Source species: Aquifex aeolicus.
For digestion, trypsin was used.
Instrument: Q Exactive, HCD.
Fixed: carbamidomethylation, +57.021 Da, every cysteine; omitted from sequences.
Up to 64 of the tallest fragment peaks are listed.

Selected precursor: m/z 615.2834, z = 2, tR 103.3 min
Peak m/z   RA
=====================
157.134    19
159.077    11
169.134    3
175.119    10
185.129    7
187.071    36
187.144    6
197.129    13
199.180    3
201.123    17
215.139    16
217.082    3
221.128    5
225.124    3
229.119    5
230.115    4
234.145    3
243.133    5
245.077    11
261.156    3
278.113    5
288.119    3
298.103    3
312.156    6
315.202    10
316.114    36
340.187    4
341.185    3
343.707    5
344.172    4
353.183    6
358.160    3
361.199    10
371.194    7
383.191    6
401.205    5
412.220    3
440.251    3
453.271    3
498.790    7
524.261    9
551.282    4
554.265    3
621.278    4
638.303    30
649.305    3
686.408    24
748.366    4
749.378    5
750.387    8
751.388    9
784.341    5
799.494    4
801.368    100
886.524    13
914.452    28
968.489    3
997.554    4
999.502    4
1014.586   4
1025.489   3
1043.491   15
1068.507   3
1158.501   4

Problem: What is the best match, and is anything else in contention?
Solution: ADEIYNYWR - very high, 99%

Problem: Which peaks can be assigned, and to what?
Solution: 159.08 a2, 175.12 y1, 187.07 b2, 215.14 int. EI-CO, 217.08 int. DE-CO, 225.12 int. EI-H2O, 243.13 int. EI, 245.08 int. DE, 278.11 int. YN, 288.12 a3, 298.10 b3-H2O, 316.11 b3, 344.17 y2-NH3, 358.16 int. DEI, 361.20 y2, 524.26 y3, 554.27 int. IYNY, 621.28 y4-NH3, 638.30 y4, 784.34 y5-NH3, 801.37 y5, 914.45 y6, 1025.49 y7-H2O, 1043.49 y7